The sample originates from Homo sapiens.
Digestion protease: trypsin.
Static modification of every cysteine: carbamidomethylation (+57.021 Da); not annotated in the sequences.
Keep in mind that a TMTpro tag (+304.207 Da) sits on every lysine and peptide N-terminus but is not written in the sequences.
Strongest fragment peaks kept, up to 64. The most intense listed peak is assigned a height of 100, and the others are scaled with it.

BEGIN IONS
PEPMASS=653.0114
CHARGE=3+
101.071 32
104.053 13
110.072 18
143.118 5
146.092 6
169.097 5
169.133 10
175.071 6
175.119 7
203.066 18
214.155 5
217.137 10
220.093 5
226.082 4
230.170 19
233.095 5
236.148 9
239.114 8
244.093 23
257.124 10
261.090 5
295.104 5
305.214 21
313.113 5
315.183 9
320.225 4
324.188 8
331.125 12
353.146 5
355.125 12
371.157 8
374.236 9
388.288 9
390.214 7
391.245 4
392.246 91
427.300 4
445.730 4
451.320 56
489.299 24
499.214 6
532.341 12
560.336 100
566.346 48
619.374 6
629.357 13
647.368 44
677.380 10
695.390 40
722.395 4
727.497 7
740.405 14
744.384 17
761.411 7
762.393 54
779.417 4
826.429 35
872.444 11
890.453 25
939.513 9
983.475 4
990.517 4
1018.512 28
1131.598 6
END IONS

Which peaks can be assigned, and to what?
b3+ 560.336 | b1+ 392.246 | y1+ 451.320 | b5+ 762.393 | y2+ 566.346 | b4+ 647.368 | y3+ 695.390 | y4+ 826.429 | imm. Q 101.071 | b7+ 1018.512 | b6+ 890.453 | b2+ 489.299 | int DQ 244.093 | whole tag 305.214 | int SD 203.066 | b5-H2O+ 744.384 | b4-H2O+ 629.357 | imm. M 104.053 | a3+ 532.341 | int SDQ 331.125 | b6-H2O+ 872.444 | y3-H2O+ 677.380 | int QQ 257.124 | y5+ 939.513 | int PASD 371.157 | b8+ 1131.598 | a4+ 619.374 | int PASDQ 499.214 | int SD-CO 175.071 | int ME-CO 233.095 | int PA 169.097 | int ME 261.090 | int SDQ-H2O 313.113 | a7+ 990.517

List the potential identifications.
SPASDQQLMEDK (0.99)

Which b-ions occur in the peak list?
b1, b2, b3, b4, b5, b6, b7 and b8.